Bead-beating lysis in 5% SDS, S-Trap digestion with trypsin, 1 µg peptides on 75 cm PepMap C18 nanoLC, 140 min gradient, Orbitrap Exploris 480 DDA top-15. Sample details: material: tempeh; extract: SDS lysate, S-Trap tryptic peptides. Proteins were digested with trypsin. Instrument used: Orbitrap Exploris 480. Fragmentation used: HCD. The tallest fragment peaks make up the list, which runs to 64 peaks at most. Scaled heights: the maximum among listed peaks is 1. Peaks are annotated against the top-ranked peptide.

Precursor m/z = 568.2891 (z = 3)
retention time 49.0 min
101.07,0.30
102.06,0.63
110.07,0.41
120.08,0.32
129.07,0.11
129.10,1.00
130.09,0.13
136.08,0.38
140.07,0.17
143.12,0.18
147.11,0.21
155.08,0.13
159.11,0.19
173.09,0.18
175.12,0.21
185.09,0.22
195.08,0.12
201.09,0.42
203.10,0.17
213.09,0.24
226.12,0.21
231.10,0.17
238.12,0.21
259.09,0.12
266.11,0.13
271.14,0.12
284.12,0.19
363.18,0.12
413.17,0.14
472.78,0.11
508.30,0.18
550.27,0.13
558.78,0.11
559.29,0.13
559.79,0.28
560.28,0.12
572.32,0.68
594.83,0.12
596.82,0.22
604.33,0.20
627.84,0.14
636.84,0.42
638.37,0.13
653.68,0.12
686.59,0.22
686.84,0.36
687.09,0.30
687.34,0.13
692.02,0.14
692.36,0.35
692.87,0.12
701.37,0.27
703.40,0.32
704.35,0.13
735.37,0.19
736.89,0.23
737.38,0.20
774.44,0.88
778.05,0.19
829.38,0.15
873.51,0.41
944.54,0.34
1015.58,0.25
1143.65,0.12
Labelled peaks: 147.11 y1 +K, 604.33 y5, 703.40 y6 +V, 774.44 y7 +A, 873.51 y8 +V, 944.54 y9 +A, 472.78 y9²⁺, 1015.58 y10 +A, 508.30 y10²⁺, 1143.65 y12 +GA, 572.32 y12²⁺, 636.84 y13²⁺ +E, 701.37 y14²⁺ +E, 736.89 y15²⁺ +A, 231.10 b2 +ET, 129.10 y1-H2O, 130.09 y1-NH3, 627.84 y13-H2O²⁺, 692.36 y14-H2O²⁺, 213.09 b2-H2O, 284.12 b3-H2O, 413.17 b4-H2O, 102.06 a1, 203.10 a2, 101.07 int GA-CO, 129.07 int GA, 155.08 int TA-H2O, 173.09 int TA, 201.09 int AE, 259.09 int EE, 271.14 int GAAA
Peptide candidates: {"ETAEEGAAAVAVEEAKK": 0.99}
Modified residues: none; Calculated monoisotopic mass: 1701.8421 Da; Explained intensity: 59%; Bonds covered: 11 of 16; Neutral mass: 1701.845 Da; Residues the ladder does not order: E1-T2, G6-A7, E13-K16